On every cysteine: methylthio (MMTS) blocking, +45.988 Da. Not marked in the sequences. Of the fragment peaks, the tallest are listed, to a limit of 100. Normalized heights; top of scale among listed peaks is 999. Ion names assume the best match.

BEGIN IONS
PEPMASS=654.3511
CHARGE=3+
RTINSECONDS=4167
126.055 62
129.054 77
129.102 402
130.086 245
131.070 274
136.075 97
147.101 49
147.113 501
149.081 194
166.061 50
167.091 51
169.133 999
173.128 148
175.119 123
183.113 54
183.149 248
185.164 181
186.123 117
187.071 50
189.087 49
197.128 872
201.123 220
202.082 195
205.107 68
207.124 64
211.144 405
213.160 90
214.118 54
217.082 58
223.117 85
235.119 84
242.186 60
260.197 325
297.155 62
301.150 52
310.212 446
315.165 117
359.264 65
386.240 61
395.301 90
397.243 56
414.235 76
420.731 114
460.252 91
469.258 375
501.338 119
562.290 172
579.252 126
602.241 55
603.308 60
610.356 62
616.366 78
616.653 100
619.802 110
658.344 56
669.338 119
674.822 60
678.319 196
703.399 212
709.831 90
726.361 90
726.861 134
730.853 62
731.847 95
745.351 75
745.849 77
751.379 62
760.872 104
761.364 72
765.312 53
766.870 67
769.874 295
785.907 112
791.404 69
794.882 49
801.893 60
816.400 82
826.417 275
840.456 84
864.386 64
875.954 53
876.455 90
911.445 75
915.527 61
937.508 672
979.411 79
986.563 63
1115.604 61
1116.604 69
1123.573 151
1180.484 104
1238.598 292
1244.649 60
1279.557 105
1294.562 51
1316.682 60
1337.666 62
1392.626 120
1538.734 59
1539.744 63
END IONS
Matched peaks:
y1 +K: 147.11
y2 +I: 260.20
y3 +V: 359.26
y5 +AA: 501.34
y6 +D: 616.37
y7 +S: 703.40
y8 +H: 840.46
y8++: 420.73
y9 +P: 937.51
y9++: 469.26
y11 +GE: 1123.57
y11++: 562.29
y12 +D: 1238.60
y12++: 619.80
y13 +V: 1337.67
y13++: 669.34
y14++ +N: 726.36
y15 +S: 1538.73
y15++: 769.87
y16++ +I: 826.42
y17++ +V: 875.95
y18+++ +P: 616.65
b2 +IP: 211.14
b3 +V: 310.21
b14++: 730.85
b16++ +AA: 801.89
y1-H2O: 129.10
y1-NH3: 130.09
y2-H2O: 242.19
y9-H2O++: 460.25
y15-H2O++: 760.87
y15-NH3++: 761.36
a2: 183.15
PV-CO internal: 169.13
VI-CO internal: 185.16
NV-CO internal: 186.12
GE internal: 187.07
PV internal: 197.13
SN internal: 202.08
PH-CO internal: 207.12
VI internal: 213.16
NV internal: 214.12
PH internal: 235.12
ISN-H2O internal: 297.16
SNV internal: 301.15
ISN internal: 315.17
PVIS internal: 397.24
VISN internal: 414.24
PHSDAA internal: 579.25
PVISNV internal: 610.36
y14++ isotope: 726.86
y17++ isotope: 876.46
y15 isotope: 1539.74
Putative peptide: IPVISNVDGEPHSDAAVIK
Reliability: 99%
Chemical formula: C86H141N23O29
Theoretical neutral mass: 1960.0266 Da
Error: +2.5 ppm
Intensity explained: 71%
Bonds covered: 16 of 18
Measured neutral mass: 1960.031 Da
Order not fixed by the main ion series: G9-E10
Looks chimeric with: LSEEDAAEEAALKEEAVR/3 at m/z 653.99, with y1 175.12, b2 201.12, y5 603.31, y8 915.53, y9 986.56, y10 1115.60, y11 1244.65

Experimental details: The sample was taken from Marchantia polymorpha. Enzyme: trypsin. Instrument used: Orbitrap Exploris 480. Fragmentation used: HCD.